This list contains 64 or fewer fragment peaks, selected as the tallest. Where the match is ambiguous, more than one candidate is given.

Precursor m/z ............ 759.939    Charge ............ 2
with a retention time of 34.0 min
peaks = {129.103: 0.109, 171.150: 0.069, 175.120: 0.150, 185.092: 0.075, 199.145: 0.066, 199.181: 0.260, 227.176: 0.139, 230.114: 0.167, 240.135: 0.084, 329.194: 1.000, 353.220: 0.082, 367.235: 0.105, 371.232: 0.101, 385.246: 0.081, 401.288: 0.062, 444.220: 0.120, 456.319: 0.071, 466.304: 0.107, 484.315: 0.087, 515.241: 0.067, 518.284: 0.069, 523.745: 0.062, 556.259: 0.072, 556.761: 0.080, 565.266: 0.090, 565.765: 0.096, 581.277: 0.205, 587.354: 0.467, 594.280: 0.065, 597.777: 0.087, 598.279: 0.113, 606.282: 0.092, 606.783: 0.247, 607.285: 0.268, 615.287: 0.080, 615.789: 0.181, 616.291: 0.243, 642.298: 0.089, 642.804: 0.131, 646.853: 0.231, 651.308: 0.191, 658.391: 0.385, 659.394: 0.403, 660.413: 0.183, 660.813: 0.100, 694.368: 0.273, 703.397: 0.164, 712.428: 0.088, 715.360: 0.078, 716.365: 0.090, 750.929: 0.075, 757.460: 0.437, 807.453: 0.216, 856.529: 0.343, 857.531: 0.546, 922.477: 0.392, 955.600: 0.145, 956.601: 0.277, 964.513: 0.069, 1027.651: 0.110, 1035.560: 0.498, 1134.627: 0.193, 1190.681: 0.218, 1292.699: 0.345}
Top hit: ILGTVIDILHDPGR (near certain)
PTMs: none
Molecular formula: C68H115N19O20
Monoisotopic mass: 1517.8566 Da
Intensity explained: 44%
Order not shown by the fragments: G3-T4, P12-G13
Assigned peaks:
* 175.120 = y1
* 199.181 = a2
* 227.176 = b2
* 329.194 = y3
* 367.235 = b4-18
* 371.232 = internal LGTV
* 385.246 = b4
* 444.220 = y4
* 456.319 = a5
* 466.304 = b5-18
* 484.315 = b5
* 518.284 = y9^2
* 581.277 = y5
* 646.853 = y12^2
* 694.368 = y6
* 703.397 = y13^2
* 712.428 = b7
* 750.929 = p-18^2
* 807.453 = y7
* 922.477 = y8
* 1035.560 = y9
* 1134.627 = y10
* 1190.681 = b11
* 1292.699 = y12
Probable second peptide in the scan: TQEKEVGDGTTTAVVVAGELLR, charge 3, m/z 758.41; its peaks: b2 230.114, y3 401.288, y5 587.354, b5 616.291, y6 658.391, b6 715.360, y7 757.460, y8 856.529, y9 955.600

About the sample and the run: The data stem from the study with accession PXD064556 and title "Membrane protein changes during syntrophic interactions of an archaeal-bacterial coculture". Species in the dataset: Nitratidesulfovibrio vulgaris str. Hildenborough and Methanococcus maripaludis S2. Sample conditions: treatment: monoculture; material: whole cells; medium: CCMA medium, anaerobic, 37 °C; time: stationary phase. Digestion: trypsin. Acquisition details: instrument Orbitrap Exploris 480, fragmentation HCD.